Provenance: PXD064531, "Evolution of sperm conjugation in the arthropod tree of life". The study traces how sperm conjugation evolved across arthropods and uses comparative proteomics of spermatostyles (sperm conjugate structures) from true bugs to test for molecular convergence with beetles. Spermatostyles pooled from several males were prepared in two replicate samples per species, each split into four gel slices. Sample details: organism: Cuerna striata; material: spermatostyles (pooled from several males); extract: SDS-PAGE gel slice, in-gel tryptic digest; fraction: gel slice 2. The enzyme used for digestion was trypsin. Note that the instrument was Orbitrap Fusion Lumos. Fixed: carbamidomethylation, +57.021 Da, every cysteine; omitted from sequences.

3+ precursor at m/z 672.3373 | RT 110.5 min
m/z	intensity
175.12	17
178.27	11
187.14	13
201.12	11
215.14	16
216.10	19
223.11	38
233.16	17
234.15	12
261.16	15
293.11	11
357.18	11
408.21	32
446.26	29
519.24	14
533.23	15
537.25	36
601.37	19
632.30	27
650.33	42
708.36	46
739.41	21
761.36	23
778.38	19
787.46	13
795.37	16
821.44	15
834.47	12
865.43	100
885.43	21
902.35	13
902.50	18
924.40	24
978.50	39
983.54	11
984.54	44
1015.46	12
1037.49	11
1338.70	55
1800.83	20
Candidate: FQQEVYELLSQIESSSK
Estimated confidence: high, 99%
Alternative assignments: none
Modifications: none; Molecular formula: C89H139N21O32; Precursor error: +0.3 ppm; Share of listed intensity explained: 49%; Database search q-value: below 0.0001; Residues whose order the peaks leave open: F1-E4, S16-K17
Fragment annotation: y2 +SK at 234.15 | y4 +SS at 408.21 | y5 +E at 537.25 | y6 +I at 650.33 | y7 +Q at 778.38 | y8 +S at 865.43 | y9 +L at 978.50 | b4 at 533.23 | b5 +V at 632.30 | b6 +Y at 795.37 | b7 +E at 924.40 | b8 +L at 1037.49 | y5-H2O at 519.24 | y7-NH3 at 761.36 | internal LS at 201.12 | internal SQ at 216.10 | internal YE at 293.11 | internal QEV at 357.18